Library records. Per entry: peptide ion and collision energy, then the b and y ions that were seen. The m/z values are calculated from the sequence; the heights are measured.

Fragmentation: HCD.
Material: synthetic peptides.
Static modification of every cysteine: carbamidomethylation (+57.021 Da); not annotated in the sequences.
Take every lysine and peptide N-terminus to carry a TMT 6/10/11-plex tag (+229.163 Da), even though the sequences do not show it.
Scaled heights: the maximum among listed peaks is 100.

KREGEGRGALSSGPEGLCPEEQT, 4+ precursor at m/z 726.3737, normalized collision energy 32
120.066 5 y1
248.124 11 y2
372.268 1 b2^2
377.167 3 y3
436.790 2 b3^2
529.822 4 b5^2
562.993 1 b12^3
582.000 4 b13^3
603.262 19 y5
614.351 2 b14^3
657.365 23 b15^3
676.373 42 b16^3
714.067 82 b17^3
763.293 5 y6
767.411 100 b18^3
799.762 1 b19^3
842.776 41 b20^3
872.497 1 b13^2
885.790 34 b21^3
928.476 3 b22^3
985.545 2 b15^2
1014.055 6 b16^2
1070.597 7 b17^2

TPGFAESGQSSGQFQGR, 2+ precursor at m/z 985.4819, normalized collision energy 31
175.119 4 y1
232.140 3 y2
331.218 67 b1
360.199 3 y3
485.292 3 b3
507.267 4 y4
632.361 10 b4
692.347 4 y6
703.398 8 b5
779.379 7 y7
820.377 48 y16^2
832.440 14 b6
866.411 10 y8
919.472 5 b7
994.470 4 y9
1051.492 14 y10
1104.552 8 b9
1138.524 28 y11
1191.584 3 b10
1267.566 14 y12
1278.616 4 b11
1335.638 4 b12
1338.603 19 y13
1463.696 7 b13
1485.672 5 y14
1542.693 6 y15
1610.765 3 b14
1639.746 100 y16
1795.845 2 b16

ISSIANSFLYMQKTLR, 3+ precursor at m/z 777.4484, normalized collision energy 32
175.119 46 y1
343.254 54 b1
389.251 12 y3
430.286 16 b2
584.839 12 y7^2
630.402 18 b4
701.440 23 b5
758.431 31 y10^2
815.453 32 y11^2
850.971 18 y12^2
902.514 26 b7
907.513 15 y13^2
951.029 30 y14^2
971.547 28 b13^2
994.545 100 y15^2
1005.608 20 y6
1022.071 19 b14^2
1049.583 12 b8
1078.613 38 b15^2
1168.671 20 y7
1281.755 15 y8

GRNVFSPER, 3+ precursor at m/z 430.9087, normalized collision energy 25
175.119 54 y1
201.111 2 y3^2
222.150 13 b2^2
244.627 2 y4^2
279.172 14 b3^2
318.161 2 y5^2
328.706 4 b4^2
401.214 14 y3
402.240 6 b5^2
445.756 33 b6^2
488.246 26 y4
494.282 2 b7^2
558.804 100 b8^2
635.315 23 y5
734.383 7 y6
848.426 7 y7

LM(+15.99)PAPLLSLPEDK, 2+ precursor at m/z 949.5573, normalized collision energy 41
343.254 77 b1
376.276 76 y1
490.290 29 b2
491.303 23 y2
587.342 3 b3
620.345 4 y3
658.380 8 b4
717.398 100 y4
830.482 15 y5
868.516 3 b6
917.514 20 y6
981.600 1 b7
1030.598 7 y7
1068.632 2 b8
1143.682 2 y8
1240.735 9 y9
1311.772 1 y10
1408.825 3 y11

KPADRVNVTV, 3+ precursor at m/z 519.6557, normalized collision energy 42
118.086 19 y1
219.134 51 y2
294.218 81 b1^2
378.263 20 b3^2
435.776 88 b4^2
513.827 8 b5^2
563.361 7 b6^2
587.428 26 b1
620.382 38 b7^2
669.917 5 b8^2
687.415 38 y6
802.442 4 y7
870.545 4 b4
873.479 9 y8
970.532 100 y9

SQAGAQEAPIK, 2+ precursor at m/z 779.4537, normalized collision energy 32
317.202 19 b1
376.276 59 y1
445.261 29 b2
489.360 3 y2
516.298 27 b3
573.319 17 b4
586.413 100 y3
644.357 24 b5
657.450 51 y4
772.415 28 b6
786.492 19 y5
901.458 58 b7
914.551 14 y6
972.495 73 b8
985.588 7 y7
1042.609 26 y8
1069.548 5 b9
1113.646 20 y9
1182.632 19 b10
1241.705 9 y10

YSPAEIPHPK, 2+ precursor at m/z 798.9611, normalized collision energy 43
376.276 15 y1
393.234 22 b1
473.328 100 y2
480.266 23 b2
610.387 4 y3
648.355 10 b4
707.440 12 y4
777.398 42 b5
820.524 1 y5
890.482 10 b6
1117.657 1 y8
1124.594 1 b8

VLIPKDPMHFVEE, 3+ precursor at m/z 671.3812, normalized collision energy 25
148.060 1 y1
277.103 5 y2
329.239 2 b1
376.171 3 y3
442.323 1 b2
505.362 3 b5^2
523.240 5 y4
555.407 3 b3
562.876 100 b6^2
611.402 1 b7^2
660.299 6 y5
676.922 39 b8^2
729.368 3 y10^2
745.452 32 b9^2
818.986 8 b10^2
868.520 5 b11^2
888.392 17 y7
933.042 1 b12^2

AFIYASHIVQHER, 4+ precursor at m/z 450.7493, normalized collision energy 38
175.119 16 y1
221.114 3 y3^2
301.207 57 b1
304.162 9 y2
306.835 2 y7^3
334.677 2 y5^2
335.846 2 y8^3
391.219 3 y6^2
441.220 13 y3
448.276 100 b2
459.749 17 y7^2
503.265 8 y8^2
510.279 2 b7^2
538.783 6 y9^2
561.360 34 b3
569.279 14 y4
620.315 4 y10^2
668.347 37 y5
724.423 5 b4
781.432 23 y6
795.460 1 b5
882.492 2 b6
918.490 2 y7
1005.522 2 y8